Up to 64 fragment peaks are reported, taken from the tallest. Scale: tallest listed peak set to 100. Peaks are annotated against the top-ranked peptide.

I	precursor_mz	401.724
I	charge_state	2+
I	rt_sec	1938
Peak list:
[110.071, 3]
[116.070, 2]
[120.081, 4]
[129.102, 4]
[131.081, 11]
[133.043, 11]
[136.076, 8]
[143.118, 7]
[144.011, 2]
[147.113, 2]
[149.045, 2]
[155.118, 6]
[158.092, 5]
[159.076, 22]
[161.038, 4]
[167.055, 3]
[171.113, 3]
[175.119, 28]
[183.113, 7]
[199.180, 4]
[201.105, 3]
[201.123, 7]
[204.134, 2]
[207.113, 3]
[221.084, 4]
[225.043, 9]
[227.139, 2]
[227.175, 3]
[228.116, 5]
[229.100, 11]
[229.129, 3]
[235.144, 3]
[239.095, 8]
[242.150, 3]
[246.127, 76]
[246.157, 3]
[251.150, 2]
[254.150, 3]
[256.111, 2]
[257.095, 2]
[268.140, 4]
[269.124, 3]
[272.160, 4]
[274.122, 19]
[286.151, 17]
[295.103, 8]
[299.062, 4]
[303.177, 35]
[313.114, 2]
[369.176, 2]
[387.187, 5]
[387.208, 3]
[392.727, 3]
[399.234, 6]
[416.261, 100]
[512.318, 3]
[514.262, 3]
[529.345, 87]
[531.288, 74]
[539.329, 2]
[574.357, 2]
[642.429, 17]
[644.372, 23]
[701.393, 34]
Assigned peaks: 143.12 is int(VA-CO); 158.09 is y1-NH3; 171.11 is int(VA); 175.12 is y1; 183.11 is b2-H2O; 201.12 is b2; 242.15 is int(LQ); 254.15 is b3-H2O; 272.16 is b3; 286.15 is y2-NH3; 303.18 is y2; 369.18 is b4-H2O; 387.19 is b4; 399.23 is y3-NH3; 416.26 is y3; 514.26 is y4-NH3; 531.29 is y4; 701.39 is y6
Matches:
1) TVADLQR: 60%
2) ASDLLGAR: 30%
Different peptides fit this precursor.

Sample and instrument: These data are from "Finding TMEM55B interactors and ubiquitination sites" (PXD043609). The sample comes from Homo sapiens. Sample details: strain: U2OS; material: cells; genotype: overexpression of TMEM55B-GFP; extract: GFP immunoprecipitation, gel bands. Digest: trypsin. Run on Orbitrap Fusion Lumos, fragmented with HCD.